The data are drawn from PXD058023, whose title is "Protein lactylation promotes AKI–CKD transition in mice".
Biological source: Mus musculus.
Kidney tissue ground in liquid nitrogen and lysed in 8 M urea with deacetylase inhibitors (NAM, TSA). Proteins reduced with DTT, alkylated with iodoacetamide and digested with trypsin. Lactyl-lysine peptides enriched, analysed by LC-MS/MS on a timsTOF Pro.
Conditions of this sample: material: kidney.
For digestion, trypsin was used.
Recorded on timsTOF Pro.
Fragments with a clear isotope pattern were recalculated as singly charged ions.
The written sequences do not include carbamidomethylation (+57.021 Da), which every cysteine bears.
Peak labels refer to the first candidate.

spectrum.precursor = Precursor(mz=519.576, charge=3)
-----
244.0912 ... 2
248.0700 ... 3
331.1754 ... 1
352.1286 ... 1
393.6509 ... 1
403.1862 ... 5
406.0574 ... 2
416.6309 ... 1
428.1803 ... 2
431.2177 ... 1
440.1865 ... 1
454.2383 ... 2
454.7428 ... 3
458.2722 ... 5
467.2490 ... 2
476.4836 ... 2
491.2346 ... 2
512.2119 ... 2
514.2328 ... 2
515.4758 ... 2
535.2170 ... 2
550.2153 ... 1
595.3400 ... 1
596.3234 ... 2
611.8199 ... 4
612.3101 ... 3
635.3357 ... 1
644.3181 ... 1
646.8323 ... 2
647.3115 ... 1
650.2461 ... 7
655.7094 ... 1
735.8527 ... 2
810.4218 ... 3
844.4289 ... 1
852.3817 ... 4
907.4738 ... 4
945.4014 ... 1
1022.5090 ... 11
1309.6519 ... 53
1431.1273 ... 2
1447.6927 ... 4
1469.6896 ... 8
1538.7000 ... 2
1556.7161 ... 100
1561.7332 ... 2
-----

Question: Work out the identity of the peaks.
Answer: 458.27: y4, 595.34: y5 +H, 810.42: y8 +SGA, 907.47: y9 +P, 454.24: y9 2+, 1022.51: y10 +D, 611.82: y11 2+ +K(lac), 1309.65: y12 +S, 1469.69: y13 +C, 248.07: b2 +SC, 535.22: b4 +SK(lac), 650.25: b5 +D, 1556.72: precursor

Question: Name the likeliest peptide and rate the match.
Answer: SCSK(lac)DPSGAHPSVR
Certainty: 90%
Other candidates: none close

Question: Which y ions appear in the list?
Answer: y4, y5, y8, y9, y10, y11, y12 and y13.

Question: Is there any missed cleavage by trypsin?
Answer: No site was missed.

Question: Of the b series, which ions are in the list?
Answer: b2, b4 and b5.